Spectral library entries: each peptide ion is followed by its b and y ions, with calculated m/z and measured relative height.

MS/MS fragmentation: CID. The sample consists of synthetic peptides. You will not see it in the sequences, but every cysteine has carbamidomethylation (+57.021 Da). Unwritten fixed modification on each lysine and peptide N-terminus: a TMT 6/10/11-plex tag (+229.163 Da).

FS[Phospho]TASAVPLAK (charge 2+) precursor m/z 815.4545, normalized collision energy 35
<peaks>
376.28, 1100 <y1>
377.24, 800 <b1>
414.28, 200 <y6++>
447.31, 1200 <y2>
544.24, 400 <b2>
560.40, 300 <y3>
627.34, 200 <y10++>
645.28, 200 <b3>
657.45, 10000 <y4>
716.32, 900 <b4>
756.52, 2600 <y5>
803.35, 100 <b5>
827.56, 1300 <y6>
874.39, 400 <b6>
914.59, 1700 <y7>
973.46, 4700 <b7>
985.62, 1100 <y8>
1086.67, 2700 <y9>
1183.60, 200 <b9>
1253.67, 100 <y10>
1254.63, 400 <b10>
</peaks>

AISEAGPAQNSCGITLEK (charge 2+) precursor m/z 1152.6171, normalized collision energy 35
<peaks>
376.28, 2800 <y1>
414.29, 3799 <b2>
501.32, 3000 <b3>
505.32, 3401 <y2>
618.40, 3501 <y3>
630.37, 9199 <b4>
701.40, 10000 <b5>
719.45, 7998 <y4>
725.38, 200 <y11++>
758.42, 6899 <b6>
773.91, 500 <y12++>
802.42, 100 <y13++>
832.53, 1100 <y5>
837.94, 200 <y14++>
855.48, 1200 <b7>
889.56, 3999 <y6>
926.51, 3201 <b8>
1049.59, 2500 <y7>
1054.57, 5000 <b9>
1136.62, 4500 <y8>
1168.62, 1801 <b10>
1250.66, 6001 <y9>
1255.65, 1600 <b11>
1378.72, 2900 <y10>
1415.68, 700 <b12>
1449.76, 600 <y11>
1472.70, 1300 <b13>
1546.81, 7500 <y12>
1585.78, 3999 <b14>
1603.83, 8799 <y13>
1674.87, 4299 <y14>
1686.83, 1100 <b15>
1799.92, 900 <b16>
1803.91, 800 <y15>
1890.94, 2000 <y16>
1928.96, 2400 <b17>
</peaks>